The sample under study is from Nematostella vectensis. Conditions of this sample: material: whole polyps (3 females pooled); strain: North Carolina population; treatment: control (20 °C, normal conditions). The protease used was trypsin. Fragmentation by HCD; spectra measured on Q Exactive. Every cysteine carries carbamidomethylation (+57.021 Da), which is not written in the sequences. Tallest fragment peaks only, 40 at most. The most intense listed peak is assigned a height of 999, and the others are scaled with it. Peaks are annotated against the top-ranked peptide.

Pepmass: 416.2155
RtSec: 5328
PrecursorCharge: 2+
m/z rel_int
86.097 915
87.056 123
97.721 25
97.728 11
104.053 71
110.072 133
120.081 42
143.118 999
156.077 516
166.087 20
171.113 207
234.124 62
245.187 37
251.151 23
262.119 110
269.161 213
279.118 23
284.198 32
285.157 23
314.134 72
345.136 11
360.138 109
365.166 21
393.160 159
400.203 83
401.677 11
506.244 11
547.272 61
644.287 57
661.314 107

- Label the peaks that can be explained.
  156.077 (y1) | 269.161 (y2) | 400.203 (y3) | 547.272 (y4) | 661.314 (y5) | 171.113 (b2) | 285.157 (b3) | 251.151 (y2-H2O) | 644.287 (y5-NH3) | 143.118 (a2) | 234.124 (int. NF-CO) | 262.119 (int. NF) | 279.118 (int. FM) | 393.160 (int. NFM) | 506.244 (int. LNFM) | 86.097 (imm. L/I) | 87.056 (imm. N) | 104.053 (imm. M) | 110.072 (imm. H) | 120.081 (imm. F)

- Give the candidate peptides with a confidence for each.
  GLNFMIH
Est. probability: 0.99

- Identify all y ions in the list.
  y1, y2, y3, y4 and y5.

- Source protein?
  Uncharacterized protein (NEMVEDRAFT_v1g208016, A7S7J3), residues 368 to 374 (shared; other genes: 6).